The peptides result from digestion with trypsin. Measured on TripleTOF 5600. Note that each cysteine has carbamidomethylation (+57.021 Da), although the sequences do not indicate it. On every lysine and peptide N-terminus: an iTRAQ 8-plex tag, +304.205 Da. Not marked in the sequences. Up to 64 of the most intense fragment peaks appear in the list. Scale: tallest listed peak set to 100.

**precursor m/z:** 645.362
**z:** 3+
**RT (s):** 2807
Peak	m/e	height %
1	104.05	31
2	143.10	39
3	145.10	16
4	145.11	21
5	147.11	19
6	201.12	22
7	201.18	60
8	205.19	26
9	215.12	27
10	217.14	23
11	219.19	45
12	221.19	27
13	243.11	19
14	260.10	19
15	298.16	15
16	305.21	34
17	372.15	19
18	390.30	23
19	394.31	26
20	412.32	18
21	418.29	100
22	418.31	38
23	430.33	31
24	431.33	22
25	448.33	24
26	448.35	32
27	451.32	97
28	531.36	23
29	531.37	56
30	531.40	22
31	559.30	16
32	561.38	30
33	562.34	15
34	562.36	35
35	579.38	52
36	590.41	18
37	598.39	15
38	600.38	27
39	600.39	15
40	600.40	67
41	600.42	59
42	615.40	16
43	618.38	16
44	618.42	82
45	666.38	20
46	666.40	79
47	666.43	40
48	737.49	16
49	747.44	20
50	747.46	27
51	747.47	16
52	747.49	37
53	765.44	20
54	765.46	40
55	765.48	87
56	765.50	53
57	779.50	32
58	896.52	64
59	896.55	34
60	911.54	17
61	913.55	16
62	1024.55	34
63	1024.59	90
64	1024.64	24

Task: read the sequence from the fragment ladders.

The precursor has m/z 645.362 and charge 3+, which gives a neutral mass of 1933.064 Da.

y ions, from the C-terminus, starting at water plus a proton (19.018):
y1 451.32: +432.30 = K(+304.21)
y2 579.38: +128.06 = Q
y3 666.40: +87.02 = S
y4 779.50: +113.10 = L/I
From the last y ion to the intact peptide (MH+): 1154.57 = a gap of unknown composition

b series, N-terminal residue first, counted from a proton (1.007):
b1 418.29: +417.28 = L/I with the terminal +304.21
b2 531.37: +113.08 = L/I
b3 618.42: +87.05 = S
b4 765.48: +147.06 = F
b5 896.52: +131.04 = M
b6 1024.59: +128.07 = Q

Across the two ladders, b 1024.59 to the complement of y 779.50: 130.99 = M

The peptide in the match is LISFMQMLSQK, at 1933.099 Da by calculation. Caveat: nothing in these steps tells L from I.

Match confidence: highly likely
Peak annotations: immonium M 104.05; int(IS) 201.12; a1 390.30; b1 418.29; y1 451.32; b2 531.37; y2-NH3 562.36; y2 579.38; a3 590.41; b3-H2O 600.40; b3 618.42; y3 666.40; a4 737.49; b4-H2O 747.47; b4 765.48; y4 779.50; b5 896.52; b6 1024.59